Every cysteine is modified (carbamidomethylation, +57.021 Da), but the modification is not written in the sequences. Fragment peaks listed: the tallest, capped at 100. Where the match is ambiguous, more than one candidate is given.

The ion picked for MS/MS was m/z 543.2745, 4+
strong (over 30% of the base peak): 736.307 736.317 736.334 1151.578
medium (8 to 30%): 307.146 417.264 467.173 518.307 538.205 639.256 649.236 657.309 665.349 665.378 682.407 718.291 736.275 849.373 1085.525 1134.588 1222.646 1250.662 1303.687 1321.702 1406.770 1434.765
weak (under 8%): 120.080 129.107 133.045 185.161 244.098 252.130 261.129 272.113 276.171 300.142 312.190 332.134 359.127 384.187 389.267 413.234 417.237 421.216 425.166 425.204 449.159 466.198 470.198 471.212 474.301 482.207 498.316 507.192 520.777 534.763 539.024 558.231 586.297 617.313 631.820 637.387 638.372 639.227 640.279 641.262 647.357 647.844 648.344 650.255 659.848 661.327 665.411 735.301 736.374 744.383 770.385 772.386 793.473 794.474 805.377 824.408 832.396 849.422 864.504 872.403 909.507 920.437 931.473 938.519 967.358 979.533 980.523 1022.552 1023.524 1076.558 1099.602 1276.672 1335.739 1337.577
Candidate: RFLTFKDDQVALPTACCK 99%
Formula: C95H152N26O28S2; Monoisotopic mass: 2169.0711 Da; Error: -1.0 ppm; Bonds covered: 13 of 17; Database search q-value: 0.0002; Protein match: Tetraspanin-1 (D915_004124, A0A4E0RTX9); Protein positions: 193-210; Neutral mass: 2169.069 Da
Matched peaks:
  736.31 y6
  1151.58 b9
  1321.70 b11
  665.38 b5
  1250.66 b10
  718.29 y6-H2O
  639.26 y5
  538.21 y4
  518.31 b4
  467.17 y3
  1434.77 b12
  1406.77 a12
  417.26 b3
  1303.69 b11-H2O
  307.15 y2
  1023.52 b8
  617.31 b10-NH3²⁺
  648.34 b5-NH3
  647.36 b5-H2O
  539.02 p-NH3⁴⁺
  920.44 y8
  389.27 a3
  312.19 internal LPT
  793.47 b6
  133.05 imm. C(cam)
  120.08 imm. F
  425.20 y7²⁺
  276.17 internal FK

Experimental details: Species sampled: Fasciola hepatica. Sample details: material: extracellular vesicles from excretory-secretory products; time: adult stage, 5 h culture; extract: gravity flow dialysis isolation. Protease used: trypsin.